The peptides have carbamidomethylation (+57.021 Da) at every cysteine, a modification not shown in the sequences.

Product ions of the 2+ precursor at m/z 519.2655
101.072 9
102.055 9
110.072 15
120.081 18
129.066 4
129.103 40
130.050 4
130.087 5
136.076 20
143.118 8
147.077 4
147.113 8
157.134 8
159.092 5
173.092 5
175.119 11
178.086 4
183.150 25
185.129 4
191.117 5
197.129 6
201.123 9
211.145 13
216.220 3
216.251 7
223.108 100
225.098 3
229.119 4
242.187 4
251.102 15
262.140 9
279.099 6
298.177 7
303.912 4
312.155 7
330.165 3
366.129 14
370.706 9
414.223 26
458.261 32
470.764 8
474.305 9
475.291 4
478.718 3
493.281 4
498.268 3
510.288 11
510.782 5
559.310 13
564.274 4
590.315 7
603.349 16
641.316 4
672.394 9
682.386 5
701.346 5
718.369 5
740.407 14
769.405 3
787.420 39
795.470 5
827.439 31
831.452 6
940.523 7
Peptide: SYDLTPVDK - 0.90
Precursor mass error: +8.4 ppm | Matched intensity: 46% | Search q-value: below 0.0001 | Protein match: Sec1 family domain-containing protein 1 (Scfd1, Q8BRF7) | Position in protein: 313-321 | Taxon: Mus musculus | Neutral mass: 1036.516 Da
Peak annotations:
223.108	a_2
129.103	y_1-18
787.420	y_7
458.261	y_4
136.076	imm(Y)
251.102	b_2
366.129	b_3
559.310	y_5
262.140	y_2
672.394	y_6
147.113	y_1
298.177	internal-TPV
312.155	internal-PVD
130.087	y_1-17
769.405	y_7-18
330.165	internal-DLT
Probably mixed in: KKLEVQLQDLQSK (3+, m/z 519.64): y_4 475.291, y_5 590.315, y_6 718.369, y_7 831.452

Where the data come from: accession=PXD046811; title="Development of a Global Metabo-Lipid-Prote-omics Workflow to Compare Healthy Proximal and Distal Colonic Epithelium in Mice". Source organism: Mus musculus. Recorded for this sample: genotype: wild type; health: healthy. Cleaved with trypsin. Measured on Q Exactive HF-X (HCD).